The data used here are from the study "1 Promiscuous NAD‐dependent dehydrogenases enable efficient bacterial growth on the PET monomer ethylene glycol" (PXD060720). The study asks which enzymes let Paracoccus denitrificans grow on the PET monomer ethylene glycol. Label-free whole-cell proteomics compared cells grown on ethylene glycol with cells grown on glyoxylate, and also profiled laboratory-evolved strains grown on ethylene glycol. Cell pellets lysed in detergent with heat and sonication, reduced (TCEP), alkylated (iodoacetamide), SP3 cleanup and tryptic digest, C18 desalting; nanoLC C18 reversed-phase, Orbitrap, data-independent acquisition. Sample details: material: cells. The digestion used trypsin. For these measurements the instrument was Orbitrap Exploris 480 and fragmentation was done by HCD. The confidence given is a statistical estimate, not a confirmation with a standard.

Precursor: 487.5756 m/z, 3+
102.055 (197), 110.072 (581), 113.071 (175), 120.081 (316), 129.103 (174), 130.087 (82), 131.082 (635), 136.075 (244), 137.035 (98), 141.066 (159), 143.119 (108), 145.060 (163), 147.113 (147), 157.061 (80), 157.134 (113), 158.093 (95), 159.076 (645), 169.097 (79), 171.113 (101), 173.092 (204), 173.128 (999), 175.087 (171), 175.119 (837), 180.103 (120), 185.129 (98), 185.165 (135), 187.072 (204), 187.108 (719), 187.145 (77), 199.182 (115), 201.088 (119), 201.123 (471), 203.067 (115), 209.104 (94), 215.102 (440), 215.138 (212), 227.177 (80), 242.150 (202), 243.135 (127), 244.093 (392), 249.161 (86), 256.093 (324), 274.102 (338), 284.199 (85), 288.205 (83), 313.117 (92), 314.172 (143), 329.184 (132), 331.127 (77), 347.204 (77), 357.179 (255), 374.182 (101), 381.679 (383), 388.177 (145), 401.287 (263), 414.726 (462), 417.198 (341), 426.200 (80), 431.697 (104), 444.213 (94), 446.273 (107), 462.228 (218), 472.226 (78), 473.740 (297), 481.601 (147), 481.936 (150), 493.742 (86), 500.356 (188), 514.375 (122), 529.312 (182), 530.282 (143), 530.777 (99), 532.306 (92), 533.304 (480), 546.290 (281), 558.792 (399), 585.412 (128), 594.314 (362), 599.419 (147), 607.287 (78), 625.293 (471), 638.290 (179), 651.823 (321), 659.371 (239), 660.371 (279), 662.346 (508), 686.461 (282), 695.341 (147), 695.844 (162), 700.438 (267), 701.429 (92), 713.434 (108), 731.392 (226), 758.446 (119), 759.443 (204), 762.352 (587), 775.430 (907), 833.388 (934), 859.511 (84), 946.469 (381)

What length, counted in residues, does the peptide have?
14 residues in total.

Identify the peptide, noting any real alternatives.
ASDAGLIAHYTADR
Estimated confidence: secure

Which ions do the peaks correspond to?
Imm-H: 110.072
a2+: 131.082
Imm-Y: 136.075
b2-H2O+: 141.066
y1-NH3+: 158.093
b2+: 159.076
y1+: 175.119
internal AGL: 242.150
internal DAG: 244.093
b3-H2O+: 256.093
b3+: 274.102
internal DAGL: 357.179
y6++: 381.679
y7++: 417.198
y4+: 462.228
y8++: 473.740
y9++: 530.282
y10++: 558.792
y11++: 594.314
y5-H2O+: 607.287
y5+: 625.293
y12++: 651.823
y13++: 695.341
y13++ isotope: 695.844
y6+: 762.352
y7+: 833.388
y8+: 946.469
Apparently also in the isolation window: SILESVATR (2+), giving b2+ 201.123, y3+ 347.204, y4+ 446.273, y5+ 533.304, y6+ 662.346, y7+ 775.430